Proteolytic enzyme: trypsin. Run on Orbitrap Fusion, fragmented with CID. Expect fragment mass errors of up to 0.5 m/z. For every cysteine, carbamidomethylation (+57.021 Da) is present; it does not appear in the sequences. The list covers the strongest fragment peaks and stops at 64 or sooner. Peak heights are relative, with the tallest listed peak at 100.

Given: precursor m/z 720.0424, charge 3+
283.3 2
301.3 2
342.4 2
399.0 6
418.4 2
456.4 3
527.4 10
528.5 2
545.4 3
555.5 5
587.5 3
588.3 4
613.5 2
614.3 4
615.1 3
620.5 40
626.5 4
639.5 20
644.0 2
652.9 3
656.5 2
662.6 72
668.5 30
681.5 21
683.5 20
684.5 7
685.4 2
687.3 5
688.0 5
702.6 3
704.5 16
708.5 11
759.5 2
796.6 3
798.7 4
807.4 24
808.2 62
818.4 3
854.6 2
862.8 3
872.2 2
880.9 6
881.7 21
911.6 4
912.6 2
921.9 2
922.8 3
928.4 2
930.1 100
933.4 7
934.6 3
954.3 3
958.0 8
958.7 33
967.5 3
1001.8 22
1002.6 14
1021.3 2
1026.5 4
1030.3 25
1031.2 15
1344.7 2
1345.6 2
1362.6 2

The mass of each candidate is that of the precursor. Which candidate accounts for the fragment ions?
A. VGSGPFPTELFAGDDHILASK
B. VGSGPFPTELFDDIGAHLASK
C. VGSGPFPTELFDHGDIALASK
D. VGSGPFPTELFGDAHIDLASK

B, namely VGSGPFPTELFDDIGAHLASK. Per candidate, the matched b and y ions number 14 for A, 22 for B, 15 for C and 14 for D.

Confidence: 0.99
Fragment assignments: 301.3 -> b(4), 418.4 -> y(4), 456.4 -> y(9)^2, 527.4 -> b(6)-H2O, 528.5 -> b(6)-H2O+i, 545.4 -> b(6), 555.5 -> y(5), 587.5 -> y(11)^2, 620.5 -> y(17)^3, 626.5 -> y(6), 644.0 -> y(12)^2, 668.5 -> y(19)^3, 683.5 -> y(7), 684.5 -> y(7)+i, 708.5 -> y(13)^2, 796.6 -> y(8), 807.4 -> y(15)^2, 880.9 -> y(16)^2, 911.6 -> y(9), 912.6 -> y(9)+i, 958.0 -> y(18)^2, 967.5 -> b(10)-H2O, 1001.8 -> y(19)^2, 1026.5 -> y(10), 1030.3 -> y(20)^2, 1344.7 -> b(13)-H2O, 1345.6 -> b(13)-H2O+i, 1362.6 -> b(13)